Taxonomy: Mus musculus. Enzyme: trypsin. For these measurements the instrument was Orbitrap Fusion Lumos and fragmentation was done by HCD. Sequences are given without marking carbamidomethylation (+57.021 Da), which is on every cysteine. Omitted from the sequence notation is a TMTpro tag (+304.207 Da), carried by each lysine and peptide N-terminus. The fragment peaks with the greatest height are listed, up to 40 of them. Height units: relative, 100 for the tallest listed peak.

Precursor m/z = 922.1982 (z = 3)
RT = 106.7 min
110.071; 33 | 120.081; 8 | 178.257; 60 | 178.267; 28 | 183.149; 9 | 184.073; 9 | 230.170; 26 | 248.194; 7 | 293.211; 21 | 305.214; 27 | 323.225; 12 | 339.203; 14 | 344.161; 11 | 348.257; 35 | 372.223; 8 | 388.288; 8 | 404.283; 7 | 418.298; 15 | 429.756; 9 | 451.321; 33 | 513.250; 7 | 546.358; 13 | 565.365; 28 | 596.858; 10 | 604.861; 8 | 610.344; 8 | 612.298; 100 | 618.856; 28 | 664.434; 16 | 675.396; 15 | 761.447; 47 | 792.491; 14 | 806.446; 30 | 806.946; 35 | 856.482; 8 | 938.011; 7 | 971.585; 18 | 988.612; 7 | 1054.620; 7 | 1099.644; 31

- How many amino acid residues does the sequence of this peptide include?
  Residue count: 18.

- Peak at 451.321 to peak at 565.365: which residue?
  The observed gap, 114.044, agrees with the residue mass of asparagine (N), 114.043.

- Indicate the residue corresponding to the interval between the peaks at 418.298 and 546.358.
  Gap: 128.060 | Match: glutamine (Q) | Residue mass: 128.059

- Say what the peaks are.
  451.321 is y1; 565.365 is y2; 664.434 is y3; 792.491 is y4; 1054.620 is y6; 418.298 is b1; 546.358 is b2; 761.447 is b4; 971.585 is b6; 1099.644 is b7; 618.856 is b8^2; 675.396 is b9^2; 806.446 is b11^2; 610.344 is b8-17^2; 339.203 is int(PLQ); 513.250 is int(HLFD); 110.071 is imm H; 120.081 is imm F; 305.214 is intact tag; 806.946 is b11^2 13C

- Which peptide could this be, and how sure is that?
  LQTNPLQHLFDVYVQVNK
Posterior probability: 0.99

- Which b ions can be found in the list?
  b1, b2, b4, b6, b7, b8, b9 and b11.

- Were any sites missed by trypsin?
  There are none.